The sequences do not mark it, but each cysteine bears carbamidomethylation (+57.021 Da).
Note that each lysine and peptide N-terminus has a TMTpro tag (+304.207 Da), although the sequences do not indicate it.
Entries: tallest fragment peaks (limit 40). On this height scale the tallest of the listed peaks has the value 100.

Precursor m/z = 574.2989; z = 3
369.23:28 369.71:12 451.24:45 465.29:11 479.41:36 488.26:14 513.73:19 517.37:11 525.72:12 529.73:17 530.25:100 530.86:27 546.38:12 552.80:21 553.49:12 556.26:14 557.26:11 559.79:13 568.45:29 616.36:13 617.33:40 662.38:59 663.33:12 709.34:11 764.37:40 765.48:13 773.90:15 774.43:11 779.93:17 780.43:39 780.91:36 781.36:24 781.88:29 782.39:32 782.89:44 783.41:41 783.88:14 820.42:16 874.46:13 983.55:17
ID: ELDGTHFELAER (prob. 0.99)
Modifications: only the fixed ones | Chemical formula: C69[13C]7H118N18[15N]2O25 | Precursor mass error: -0.2 ppm | Share of listed intensity explained: 46% | Backbone bonds with an ion: 7 of 11 | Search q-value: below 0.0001 | Protein match: Uncharacterized protein (KY5_0425, A0A291Q1P0) | Order taken from the database: E1-D3, G4-T5, L9-A10
Identified fragments: 451.24 y7++ | 479.41 b6++ | 488.26 y4 | 530.25 y9++ | 552.80 b7++ | 568.45 prec-H2O+++ | 617.33 y5 | 662.38 b3 | 663.33 b3 isotope | 709.34 b10++ | 764.37 y6 | 765.48 y6 isotope | 773.90 b11++ | 820.42 b5

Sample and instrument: In terms of species, the sample is from Streptomyces formicae. Conditions of this sample: material: whole-cell biomass; medium: SFM agar; time: 5 days growth. Proteins were proteolysed with trypsin. The peptide ions were fragmented by CID; the mass spectrometer was Orbitrap Eclipse. Fragments were measured at unit resolution, so match them within 0.5 m/z.